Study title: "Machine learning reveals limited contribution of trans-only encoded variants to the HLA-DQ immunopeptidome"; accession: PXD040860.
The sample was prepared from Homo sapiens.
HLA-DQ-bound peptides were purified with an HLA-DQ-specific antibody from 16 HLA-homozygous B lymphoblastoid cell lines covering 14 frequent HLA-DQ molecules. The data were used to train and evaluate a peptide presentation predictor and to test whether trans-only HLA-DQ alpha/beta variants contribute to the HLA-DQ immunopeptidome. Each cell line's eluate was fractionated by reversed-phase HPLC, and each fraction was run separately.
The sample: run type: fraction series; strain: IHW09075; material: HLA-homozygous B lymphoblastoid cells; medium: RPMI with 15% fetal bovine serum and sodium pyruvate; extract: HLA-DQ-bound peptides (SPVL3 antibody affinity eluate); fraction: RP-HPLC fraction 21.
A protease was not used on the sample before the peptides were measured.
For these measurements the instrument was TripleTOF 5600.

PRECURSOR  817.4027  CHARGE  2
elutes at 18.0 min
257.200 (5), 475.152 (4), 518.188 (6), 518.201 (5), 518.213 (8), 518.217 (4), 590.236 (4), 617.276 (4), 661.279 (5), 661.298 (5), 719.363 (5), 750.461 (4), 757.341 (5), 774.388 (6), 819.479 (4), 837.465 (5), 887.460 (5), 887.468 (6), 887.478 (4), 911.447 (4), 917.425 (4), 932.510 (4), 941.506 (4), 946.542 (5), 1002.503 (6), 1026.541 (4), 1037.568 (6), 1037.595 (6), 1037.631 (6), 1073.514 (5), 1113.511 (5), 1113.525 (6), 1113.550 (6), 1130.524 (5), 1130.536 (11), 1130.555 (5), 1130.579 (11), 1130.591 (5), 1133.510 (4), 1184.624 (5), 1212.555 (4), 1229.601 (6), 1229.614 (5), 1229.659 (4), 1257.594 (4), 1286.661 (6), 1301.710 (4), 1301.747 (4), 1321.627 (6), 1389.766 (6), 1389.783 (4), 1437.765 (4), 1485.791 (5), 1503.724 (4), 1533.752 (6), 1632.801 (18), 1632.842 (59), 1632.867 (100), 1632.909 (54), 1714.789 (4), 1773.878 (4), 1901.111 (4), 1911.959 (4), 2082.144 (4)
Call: VGTM(ox)VGADILAGREDN
P(correct): 90%
Elemental formula: C66H112N20O26S
Mass error: +8.0 ppm
Matched intensity: 14%
Protein match: Solute carrier family 35 member F2 (SLC35F2, Q8IXU6)
Position in protein: 175-190
Species: Homo sapiens
Precursor neutral mass: 1632.791 Da
Residues whose order the peaks leave open: V1-M4, G12-N16
Peak identities: {"590.236": "y5", "661.298": "y6", "774.388": "y7", "887.460": "y8", "1002.503": "y9", "1073.514": "y10", "1130.536": "y11", "1229.614": "y12", "757.341": "y7-NH3", "1113.511": "y11-NH3", "1212.555": "y12-NH3", "1026.541": "b11-H2O", "1037.568": "b12-CH4SO"}